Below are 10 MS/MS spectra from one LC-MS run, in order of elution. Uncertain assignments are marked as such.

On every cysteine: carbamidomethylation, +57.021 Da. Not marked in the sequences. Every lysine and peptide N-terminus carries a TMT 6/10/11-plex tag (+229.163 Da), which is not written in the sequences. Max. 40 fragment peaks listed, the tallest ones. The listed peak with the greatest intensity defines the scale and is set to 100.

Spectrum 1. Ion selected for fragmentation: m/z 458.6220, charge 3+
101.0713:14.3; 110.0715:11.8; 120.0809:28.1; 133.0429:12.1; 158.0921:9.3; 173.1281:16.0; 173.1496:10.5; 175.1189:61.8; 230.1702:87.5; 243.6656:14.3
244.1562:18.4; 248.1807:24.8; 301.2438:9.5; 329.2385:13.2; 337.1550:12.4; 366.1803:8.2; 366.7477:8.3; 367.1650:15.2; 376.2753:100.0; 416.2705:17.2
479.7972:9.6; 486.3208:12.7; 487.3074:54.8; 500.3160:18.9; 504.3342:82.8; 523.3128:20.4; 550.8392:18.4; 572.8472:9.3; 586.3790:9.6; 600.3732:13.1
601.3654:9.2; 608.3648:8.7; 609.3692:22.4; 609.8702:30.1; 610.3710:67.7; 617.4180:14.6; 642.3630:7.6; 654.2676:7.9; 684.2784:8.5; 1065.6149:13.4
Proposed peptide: VSPEKTVR - confident
Modifications: only the fixed ones; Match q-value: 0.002; Neutral mass: 1372.844 Da
Fragment annotation: 175.1189 y1 | 366.7477 y4++ | 479.7972 y6++ | 523.3128 y7++ | 329.2385 b1 | 416.2705 b2 | 642.3630 b4 | 500.3160 b5++ | 550.8392 b6++ | 600.3732 b7++ | 158.0921 y1-NH3 | 301.2438 a1 | 230.1702 tag ion

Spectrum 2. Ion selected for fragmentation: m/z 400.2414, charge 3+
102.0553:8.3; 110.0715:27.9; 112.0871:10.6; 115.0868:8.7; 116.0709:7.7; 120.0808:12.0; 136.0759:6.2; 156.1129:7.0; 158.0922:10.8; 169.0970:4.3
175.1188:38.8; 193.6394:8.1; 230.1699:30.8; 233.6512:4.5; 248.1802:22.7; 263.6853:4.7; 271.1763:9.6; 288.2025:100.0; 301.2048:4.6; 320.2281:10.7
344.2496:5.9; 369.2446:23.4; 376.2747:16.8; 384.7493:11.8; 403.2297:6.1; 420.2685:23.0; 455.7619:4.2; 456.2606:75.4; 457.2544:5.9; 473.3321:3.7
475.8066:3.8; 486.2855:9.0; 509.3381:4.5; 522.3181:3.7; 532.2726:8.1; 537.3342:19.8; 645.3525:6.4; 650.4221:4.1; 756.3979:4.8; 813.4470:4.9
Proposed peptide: RPALEDLR - confident
Modifications: only the fixed ones; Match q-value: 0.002; Neutral mass: 1197.702 Da
Fragment annotation: 175.1188 y1 | 288.2025 y2 | 403.2297 y3 | 532.2726 y4 | 645.3525 y5 | 813.4470 y7 | 193.6394 b1++ | 456.2606 b6++ | 158.0922 y1-NH3 | 271.1763 y2-NH3 | 233.6512 b2-NH3++ | 537.3342 b3-NH3 | 650.4221 b4-NH3 | 169.0970 PA internal | 102.0553 immonium E | 112.0871 immonium R-NH3 | 230.1699 tag ion

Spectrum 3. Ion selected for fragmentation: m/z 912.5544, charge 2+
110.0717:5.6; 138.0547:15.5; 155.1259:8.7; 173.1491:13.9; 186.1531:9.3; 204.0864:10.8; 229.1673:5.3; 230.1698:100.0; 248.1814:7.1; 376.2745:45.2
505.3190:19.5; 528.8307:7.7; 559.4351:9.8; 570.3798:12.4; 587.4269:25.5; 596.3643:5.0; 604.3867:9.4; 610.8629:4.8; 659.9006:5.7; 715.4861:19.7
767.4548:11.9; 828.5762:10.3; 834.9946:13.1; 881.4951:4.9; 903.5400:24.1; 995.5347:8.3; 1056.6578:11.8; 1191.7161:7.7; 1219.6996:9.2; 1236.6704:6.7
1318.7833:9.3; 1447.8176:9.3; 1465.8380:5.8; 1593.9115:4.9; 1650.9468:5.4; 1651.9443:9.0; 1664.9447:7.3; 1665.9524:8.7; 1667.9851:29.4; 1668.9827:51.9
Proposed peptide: KQINNYVEK isolated at M+1 - confident
Modifications: only the fixed ones; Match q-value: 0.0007; Neutral mass: 1823.094 Da (M+1 peak)
Fragment annotation: 376.2745 y1 | 505.3190 y2 | 604.3867 y3 | 767.4548 y4 | 881.4951 y5 | 995.5347 y6 | 1236.6704 y8 | 587.4269 b1 | 715.4861 b2 | 828.5762 b3 | 1056.6578 b5 | 528.8307 b5++ | 1219.6996 b6 | 1318.7833 b7 | 659.9006 b7++ | 1447.8176 b8 | 559.4351 a1 | 1191.7161 a6 | 903.5400 p-NH3++ | 230.1698 tag ion

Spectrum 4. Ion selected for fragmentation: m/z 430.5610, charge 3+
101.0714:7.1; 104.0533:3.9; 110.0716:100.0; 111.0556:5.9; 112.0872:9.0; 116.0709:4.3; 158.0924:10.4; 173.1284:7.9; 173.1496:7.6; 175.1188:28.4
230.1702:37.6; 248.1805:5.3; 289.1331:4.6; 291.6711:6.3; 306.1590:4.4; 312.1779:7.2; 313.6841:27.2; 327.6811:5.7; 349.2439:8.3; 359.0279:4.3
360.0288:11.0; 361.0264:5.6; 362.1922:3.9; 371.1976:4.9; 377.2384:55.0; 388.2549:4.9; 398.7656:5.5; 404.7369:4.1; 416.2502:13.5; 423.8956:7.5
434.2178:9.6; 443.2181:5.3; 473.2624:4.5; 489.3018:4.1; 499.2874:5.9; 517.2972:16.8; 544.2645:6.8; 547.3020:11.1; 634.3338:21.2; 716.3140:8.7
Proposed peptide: FPVGDTMHR isolated at M+1 - confident
Modifications: only the fixed ones; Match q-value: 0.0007; Neutral mass: 1288.661 Da (M+1 peak)
Fragment annotation: 175.1188 y1 | 312.1779 y2 | 443.2181 y3 | 544.2645 y4 | 716.3140 y6 | 377.2384 b1 | 158.0924 y1-NH3 | 349.2439 a1 | 104.0533 immonium M | 110.0716 immonium H | 112.0872 immonium R-NH3 | 230.1702 tag ion

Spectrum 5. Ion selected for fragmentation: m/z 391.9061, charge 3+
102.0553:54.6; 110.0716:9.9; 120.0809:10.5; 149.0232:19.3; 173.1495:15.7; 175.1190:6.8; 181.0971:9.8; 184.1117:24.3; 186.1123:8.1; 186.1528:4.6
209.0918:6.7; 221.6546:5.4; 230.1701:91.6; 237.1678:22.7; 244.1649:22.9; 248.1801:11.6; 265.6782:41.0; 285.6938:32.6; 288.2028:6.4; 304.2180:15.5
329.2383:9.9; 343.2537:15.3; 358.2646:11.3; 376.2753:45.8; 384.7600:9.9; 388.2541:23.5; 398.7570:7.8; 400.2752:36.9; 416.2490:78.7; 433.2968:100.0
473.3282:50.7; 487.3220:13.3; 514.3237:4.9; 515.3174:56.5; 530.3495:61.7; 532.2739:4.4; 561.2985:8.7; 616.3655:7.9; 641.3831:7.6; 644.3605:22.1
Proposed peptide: NVAEPGK isolated at M+1 - probable
Modifications: only the fixed ones; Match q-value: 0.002; Neutral mass: 1172.696 Da (M+1 peak)
Fragment annotation: 376.2753 y1 | 433.2968 y2 | 530.3495 y3 | 265.6782 y3++ | 514.3237 b3 | 358.2646 y1-H2O | 641.3831 y4-H2O | 102.0553 immonium E | 230.1701 tag ion

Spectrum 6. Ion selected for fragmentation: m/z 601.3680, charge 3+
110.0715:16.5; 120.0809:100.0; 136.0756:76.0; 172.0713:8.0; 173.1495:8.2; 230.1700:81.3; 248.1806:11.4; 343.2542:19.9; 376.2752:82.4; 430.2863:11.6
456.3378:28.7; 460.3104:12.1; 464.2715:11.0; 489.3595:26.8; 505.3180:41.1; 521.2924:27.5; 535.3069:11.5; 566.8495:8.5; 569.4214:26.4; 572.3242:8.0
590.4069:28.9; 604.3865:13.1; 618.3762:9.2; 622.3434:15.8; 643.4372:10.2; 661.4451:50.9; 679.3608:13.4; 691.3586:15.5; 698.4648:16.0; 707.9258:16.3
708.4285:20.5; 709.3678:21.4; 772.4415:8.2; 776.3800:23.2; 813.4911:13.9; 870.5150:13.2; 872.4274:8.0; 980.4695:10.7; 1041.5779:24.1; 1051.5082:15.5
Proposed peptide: ILIEDGNGVATLK isolated at M+1 - confident
Modifications: only the fixed ones; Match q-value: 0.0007; Neutral mass: 1801.082 Da (M+1 peak)
Fragment annotation: 376.2752 y1 | 489.3595 y2 | 590.4069 y3 | 661.4451 y4 | 343.2542 b1 | 456.3378 b2 | 569.4214 b3 | 698.4648 b4 | 813.4911 b5 | 870.5150 b6 | 1041.5779 b8 | 643.4372 y4-H2O | 230.1700 tag ion

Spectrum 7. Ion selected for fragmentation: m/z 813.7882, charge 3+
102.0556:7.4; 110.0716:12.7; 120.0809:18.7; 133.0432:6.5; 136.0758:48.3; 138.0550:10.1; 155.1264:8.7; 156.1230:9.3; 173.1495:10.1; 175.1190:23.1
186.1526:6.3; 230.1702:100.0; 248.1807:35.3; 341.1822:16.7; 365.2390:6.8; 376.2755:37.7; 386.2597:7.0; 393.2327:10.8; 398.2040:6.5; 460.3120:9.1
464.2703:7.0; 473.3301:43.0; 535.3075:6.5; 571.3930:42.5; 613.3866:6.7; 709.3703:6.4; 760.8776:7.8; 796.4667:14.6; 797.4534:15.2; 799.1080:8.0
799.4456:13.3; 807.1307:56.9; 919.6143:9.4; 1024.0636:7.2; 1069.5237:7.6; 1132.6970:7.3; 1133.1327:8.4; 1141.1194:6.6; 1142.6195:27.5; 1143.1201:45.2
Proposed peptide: YAASSYLSLTPDKWK, carrying a sodium ion in place of a proton (+21.982 Da) at an undetermined site - possible
Neutral mass: 2438.343 Da
Fragment annotation: 376.2755 y1 | 919.6143 y3 | 460.3120 y3++ | 1024.0636 y14++ | 393.2327 b1 | 464.2703 b2 | 535.3075 b3 | 709.3703 b5 | 365.2390 a1 | 136.0758 immonium Y | 230.1702 tag ion

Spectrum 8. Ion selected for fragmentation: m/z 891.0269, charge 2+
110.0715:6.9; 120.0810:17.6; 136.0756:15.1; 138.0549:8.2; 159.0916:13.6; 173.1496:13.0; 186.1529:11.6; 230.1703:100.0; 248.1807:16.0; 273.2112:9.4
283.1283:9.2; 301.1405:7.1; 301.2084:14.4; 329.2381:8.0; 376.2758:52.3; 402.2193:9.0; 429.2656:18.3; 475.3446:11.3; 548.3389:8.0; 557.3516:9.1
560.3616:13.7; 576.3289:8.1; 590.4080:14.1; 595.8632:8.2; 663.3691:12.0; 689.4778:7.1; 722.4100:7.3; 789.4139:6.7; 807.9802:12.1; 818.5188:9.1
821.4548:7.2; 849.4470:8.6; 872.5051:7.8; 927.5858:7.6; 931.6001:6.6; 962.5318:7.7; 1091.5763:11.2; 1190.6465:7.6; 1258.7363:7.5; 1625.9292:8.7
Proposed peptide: AQFSWIEVTLK isolated at M+1 - confident
Modifications: only the fixed ones; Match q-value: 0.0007; Neutral mass: 1780.039 Da (M+1 peak)
Fragment annotation: 376.2758 y1 | 590.4080 y3 | 689.4778 y4 | 818.5188 y5 | 931.6001 y6 | 301.2084 b1 | 429.2656 b2 | 576.3289 b3 | 663.3691 b4 | 849.4470 b5 | 962.5318 b6 | 1091.5763 b7 | 1190.6465 b8 | 273.2112 a1 | 548.3389 a3 | 821.4548 a5 | 120.0810 immonium F | 159.0916 immonium W | 230.1703 tag ion

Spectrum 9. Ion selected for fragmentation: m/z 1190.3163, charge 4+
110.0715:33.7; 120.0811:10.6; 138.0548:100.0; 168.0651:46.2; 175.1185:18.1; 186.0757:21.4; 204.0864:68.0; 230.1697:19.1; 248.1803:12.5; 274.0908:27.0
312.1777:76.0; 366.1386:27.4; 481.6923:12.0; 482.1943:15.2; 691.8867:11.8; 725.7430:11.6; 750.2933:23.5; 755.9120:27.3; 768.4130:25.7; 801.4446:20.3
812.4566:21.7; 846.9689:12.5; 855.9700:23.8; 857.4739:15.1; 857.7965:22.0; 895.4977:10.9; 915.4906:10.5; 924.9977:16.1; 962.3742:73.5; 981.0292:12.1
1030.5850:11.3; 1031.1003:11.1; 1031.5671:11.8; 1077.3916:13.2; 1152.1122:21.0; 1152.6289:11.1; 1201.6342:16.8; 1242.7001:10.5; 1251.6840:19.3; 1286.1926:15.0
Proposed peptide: KFPSSTFEQISHLVNEVVSLTETCCAEGADPDCYDHR isolated at M+1 - probable
Modifications: only the fixed ones; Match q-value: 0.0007; Neutral mass: 4757.236 Da (M+1 peak)
Fragment annotation: 175.1185 y1 | 312.1777 y2 | 750.2933 y5 | 962.3742 y7 | 481.6923 y7++ | 1077.3916 y8 | 691.8867 b8++ | 755.9120 b9++ | 812.4566 b10++ | 855.9700 b11++ | 981.0292 b13++ | 1030.5850 b14++ | 1152.1122 b16++ | 768.4130 b16+++ | 1201.6342 b17++ | 801.4446 b17+++ | 846.9689 b11-H2O++ | 915.4906 b12-H2O++ | 1242.7001 b18-NH3++ | 1286.1926 b19-NH3++ | 110.0715 immonium H | 120.0811 immonium F | 230.1697 tag ion | 482.1943 y7++ iso1

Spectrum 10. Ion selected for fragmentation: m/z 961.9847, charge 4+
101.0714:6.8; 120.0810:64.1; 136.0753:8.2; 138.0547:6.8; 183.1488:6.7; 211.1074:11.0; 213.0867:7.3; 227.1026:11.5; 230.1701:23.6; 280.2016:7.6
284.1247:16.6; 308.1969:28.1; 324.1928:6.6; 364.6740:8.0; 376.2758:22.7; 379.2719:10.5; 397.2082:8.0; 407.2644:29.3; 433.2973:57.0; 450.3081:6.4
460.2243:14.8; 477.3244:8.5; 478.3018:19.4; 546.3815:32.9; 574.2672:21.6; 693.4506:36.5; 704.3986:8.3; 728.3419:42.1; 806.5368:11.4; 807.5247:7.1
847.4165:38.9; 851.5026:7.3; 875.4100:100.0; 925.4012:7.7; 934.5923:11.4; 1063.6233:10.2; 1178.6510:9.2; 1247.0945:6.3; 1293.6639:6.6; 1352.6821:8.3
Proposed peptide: DDNPGFPPLVAPEPDALCAAFQDN(+0.98)EQLFLGK - likely; else DDNPGFPPLVAPEPDALCAAFQDNEQLFLGK isolated at M+1 - unlikely
The 1 Da shift has two readings: isotope or deamidation.
Neutral mass: 3843.910 Da
Fragment annotation under the best match: 376.2758 y1 | 433.2973 y2 | 546.3815 y3 | 693.4506 y4 | 806.5368 y5 | 934.5923 y6 | 460.2243 b2 | 574.2672 b3 | 728.3419 b5 | 875.4100 b6 | 847.4165 a6 | 213.0867 PD internal | 227.1026 PE internal | 284.1247 PDA internal | 308.1969 PPL internal | 397.2082 VAPE internal | 407.2644 PPLV internal | 478.3018 PPLVA internal | 101.0714 immonium Q | 120.0810 immonium F | 230.1701 tag ion

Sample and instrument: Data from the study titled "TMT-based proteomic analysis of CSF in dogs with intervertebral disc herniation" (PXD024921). The material is from Canis lupus familiaris. Recorded for this sample: material: cerebrospinal fluid; multiplexed groups: intervertebral disc herniation and healthy control, with pooled internal standard. The digestion used trypsin. The instrument in this experiment was Q Exactive Plus.